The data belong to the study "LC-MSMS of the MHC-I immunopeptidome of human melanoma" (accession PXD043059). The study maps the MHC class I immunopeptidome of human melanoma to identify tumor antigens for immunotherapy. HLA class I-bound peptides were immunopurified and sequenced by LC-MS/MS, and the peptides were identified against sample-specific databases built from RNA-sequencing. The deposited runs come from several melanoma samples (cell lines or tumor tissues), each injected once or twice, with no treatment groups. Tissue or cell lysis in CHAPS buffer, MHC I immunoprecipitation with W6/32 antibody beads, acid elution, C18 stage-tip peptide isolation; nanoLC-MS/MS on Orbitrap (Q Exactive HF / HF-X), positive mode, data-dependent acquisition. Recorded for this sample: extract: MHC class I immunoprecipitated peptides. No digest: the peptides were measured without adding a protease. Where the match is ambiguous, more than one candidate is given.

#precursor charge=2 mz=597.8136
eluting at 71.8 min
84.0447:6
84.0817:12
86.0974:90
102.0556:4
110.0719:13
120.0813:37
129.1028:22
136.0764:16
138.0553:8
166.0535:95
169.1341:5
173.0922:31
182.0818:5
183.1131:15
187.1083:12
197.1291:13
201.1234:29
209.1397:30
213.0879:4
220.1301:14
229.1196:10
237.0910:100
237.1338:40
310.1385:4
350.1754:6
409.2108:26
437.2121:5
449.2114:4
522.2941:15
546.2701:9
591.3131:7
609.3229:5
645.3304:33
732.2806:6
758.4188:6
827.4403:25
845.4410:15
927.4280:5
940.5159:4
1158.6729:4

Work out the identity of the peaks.
imm L/I 86.0974 | y1-CH4SO+ 102.0556 | imm H 110.0719 | y1+ 166.0535 | internal VP-CO 169.1341 | y2-CH4SO+ 173.0922 | internal IS-H2O 183.1131 | internal VP 197.1291 | internal IS 201.1234 | a2+ 209.1397 | internal PD 213.0879 | y2+ 237.0910 | b2+ 237.1338 | internal PDP 310.1385 | y3+ 350.1754 | internal VPDP 409.2108 | y4+ 437.2121 | b4+ 449.2114 | internal PDPVI 522.2941 | b5+ 546.2701 | internal PDPVIS 609.3229 | b6+ 645.3304 | b7+ 758.4188 | b8-H2O+ 827.4403 | b8+ 845.4410 | b9-H2O+ 940.5159

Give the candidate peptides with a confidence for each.
HVPDPVISIAM[Oxidation] (confidence 99%)

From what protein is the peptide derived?
Elongation factor G, mitochondrial (GFM1, Q96RP9), residues 445 to 455.

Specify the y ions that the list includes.
y1, y2, y3 and y4.

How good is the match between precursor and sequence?
The m/z calculates to 597.8130, so the error is +1.0 ppm.

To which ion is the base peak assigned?
m/z 237.0910 is y2+: the last 2 residues (AM), charge 1+.